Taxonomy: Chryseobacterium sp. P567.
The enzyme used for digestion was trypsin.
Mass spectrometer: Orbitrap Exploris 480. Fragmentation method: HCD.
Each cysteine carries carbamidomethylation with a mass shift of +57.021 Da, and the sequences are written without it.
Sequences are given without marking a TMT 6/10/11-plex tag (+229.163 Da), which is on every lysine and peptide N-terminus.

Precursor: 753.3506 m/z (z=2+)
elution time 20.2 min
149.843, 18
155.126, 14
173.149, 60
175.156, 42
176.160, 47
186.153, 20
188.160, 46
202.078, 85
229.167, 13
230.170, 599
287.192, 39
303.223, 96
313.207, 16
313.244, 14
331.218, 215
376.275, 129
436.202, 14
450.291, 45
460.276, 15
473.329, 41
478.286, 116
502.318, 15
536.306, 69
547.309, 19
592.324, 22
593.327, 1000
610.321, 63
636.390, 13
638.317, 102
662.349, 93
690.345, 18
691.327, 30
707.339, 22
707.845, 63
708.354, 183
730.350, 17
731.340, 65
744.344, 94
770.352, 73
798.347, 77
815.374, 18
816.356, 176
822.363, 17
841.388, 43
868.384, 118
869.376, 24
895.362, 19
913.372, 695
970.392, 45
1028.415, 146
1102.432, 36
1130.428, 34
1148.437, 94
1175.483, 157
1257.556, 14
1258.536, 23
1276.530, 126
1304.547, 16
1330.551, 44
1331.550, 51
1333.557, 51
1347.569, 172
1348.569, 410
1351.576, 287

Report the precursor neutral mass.
Take the m/z, subtract 1.00728, multiply what remains by 2, and you get 1504.687 Da.

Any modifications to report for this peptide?
Yes. The peptide carries the following: deamidation on N5.

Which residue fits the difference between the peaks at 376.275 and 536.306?
gap=160.031; residue=cysteine (C) with carbamidomethylation; residue mass=160.031

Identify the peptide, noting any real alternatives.
TFCCN(deam)GCK
Est. probability: 99%

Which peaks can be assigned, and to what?
376.28 -> y1; 536.31 -> y2; 593.33 -> y3; 708.35 -> y4; 868.38 -> y5; 1028.42 -> y6; 1175.48 -> y7; 331.22 -> b1; 478.29 -> b2; 638.32 -> b3; 798.35 -> b4; 913.37 -> b5; 970.39 -> b6; 1130.43 -> b7; 690.35 -> y4-18; 691.33 -> y4-17; 460.28 -> b2-18; 895.36 -> b5-18; 303.22 -> a1; 450.29 -> a2; 610.32 -> a3; 770.35 -> a4; 1102.43 -> a7; 744.34 -> precursor-18^2+; 230.17 -> intact tag

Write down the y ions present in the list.
y1, y2, y3, y4, y5, y6 and y7.

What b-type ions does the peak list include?
b1, b2, b3, b4, b5, b6 and b7.

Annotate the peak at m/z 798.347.
It is b4 at m/z 798.347: the first 4 residues (TFCC), charge 1+.

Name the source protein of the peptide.
HAD family hydrolase (EG352_13680, A0AAD0YY06, Chryseobacterium indologenes), residues 23 to 30; the same sequence is also encoded elsewhere (other genes: 5).